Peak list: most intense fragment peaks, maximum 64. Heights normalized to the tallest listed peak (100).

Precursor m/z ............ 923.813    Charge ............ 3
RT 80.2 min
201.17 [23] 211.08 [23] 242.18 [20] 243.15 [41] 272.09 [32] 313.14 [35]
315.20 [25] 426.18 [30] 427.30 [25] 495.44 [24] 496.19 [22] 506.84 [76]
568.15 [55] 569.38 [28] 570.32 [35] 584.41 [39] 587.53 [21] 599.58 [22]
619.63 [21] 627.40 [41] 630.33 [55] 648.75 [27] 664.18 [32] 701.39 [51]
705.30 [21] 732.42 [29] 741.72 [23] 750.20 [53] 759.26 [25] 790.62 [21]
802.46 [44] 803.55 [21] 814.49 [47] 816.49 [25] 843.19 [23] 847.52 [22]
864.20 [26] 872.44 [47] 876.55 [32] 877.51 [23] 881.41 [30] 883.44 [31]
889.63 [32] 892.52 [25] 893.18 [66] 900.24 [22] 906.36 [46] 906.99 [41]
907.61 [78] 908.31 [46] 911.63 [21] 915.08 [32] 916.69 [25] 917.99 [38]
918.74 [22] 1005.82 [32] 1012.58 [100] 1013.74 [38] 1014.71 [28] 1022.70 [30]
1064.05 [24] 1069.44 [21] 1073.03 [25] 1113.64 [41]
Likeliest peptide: EILAC[+57.0215]GVAPTGSVATGTATPIATGGMIPR, near certain
Explained intensity: 27%; Source protein: Molybdopterin molybdenumtransferase (TK0001_2937, A0A2N9AQF9); Organism: Methylorubrum extorquens; Observed mass: 2768.417 Da; Residues the ladder does not order: E1-I2, L3-G6, V7-A8, T10-G11, S12-A14, T15-A18, T19-I21, A22-T23, G24-I27, P28-R29
Ions assigned:
1012.58,y10 or b10
506.84,y10++ or b10++
630.33,y6
814.49,b8
802.46,y8
1113.64,y11
243.15,b2
917.99,prec-H2O+++
664.18,b14++
272.09,y2
1064.05,y23++
911.63,b9
803.55,y8 M+1
1069.44,b11

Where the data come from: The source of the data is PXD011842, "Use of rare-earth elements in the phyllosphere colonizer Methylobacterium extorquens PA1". The sample material stems from Methylorubrum extorquens PA1. The sample: strain: PA1; material: bacterial cells; setting: in planta (Arabidopsis thaliana phyllosphere). The proteins were cleaved with trypsin. Recorded with HCD fragmentation (instrument: Orbitrap Fusion). Low-resolution MS/MS; allow 0.5 m/z on fragment masses.